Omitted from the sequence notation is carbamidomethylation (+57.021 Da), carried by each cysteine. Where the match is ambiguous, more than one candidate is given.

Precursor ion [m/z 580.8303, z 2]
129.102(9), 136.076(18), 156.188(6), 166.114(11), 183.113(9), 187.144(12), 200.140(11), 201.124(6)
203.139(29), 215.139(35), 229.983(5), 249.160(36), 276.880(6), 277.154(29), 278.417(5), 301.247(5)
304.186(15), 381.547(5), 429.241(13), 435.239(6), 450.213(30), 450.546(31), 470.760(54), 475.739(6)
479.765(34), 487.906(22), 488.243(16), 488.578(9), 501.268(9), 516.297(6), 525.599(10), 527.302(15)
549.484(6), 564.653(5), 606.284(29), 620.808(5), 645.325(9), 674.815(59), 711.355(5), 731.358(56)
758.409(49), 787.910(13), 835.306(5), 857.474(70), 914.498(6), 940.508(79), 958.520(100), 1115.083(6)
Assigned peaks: 203.139 y2+; 304.186 y3+; 200.140 b2+; 501.268 b5+; 645.325 b7+; 758.409 b8+; 857.474 b9+; 429.241 b9++; 958.520 b10+; 479.765 b10++; 183.113 b2-NH3+; 940.508 b10-H2O+; 470.760 b10-H2O++; 527.302 b11-H2O++; 187.144 internal TL-CO; 201.124 internal VT; 215.139 internal TL
Likeliest peptide: AKVSDSGIVTLA, confident
Error: +1.0 ppm | Intensity explained: 54% | Cleavages seen: 6 of 11 | Protein match: Non-selective voltage-gated ion channel 1 (POR1, P04840) | Precursor neutral mass: 1159.646 Da | Termini: one end was not made by the enzyme | Order not shown by the fragments: A1-K2, V3-D5, S6-G7, L11-A12

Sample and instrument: The sample under study is from Saccharomyces cerevisiae. Sample conditions: material: mitochondria (mitoplasts); genotype: wild type; extract: anti-succinyllysine enrichment. Proteolysis was carried out with trypsin. These are HCD spectra acquired on LTQ Orbitrap Elite.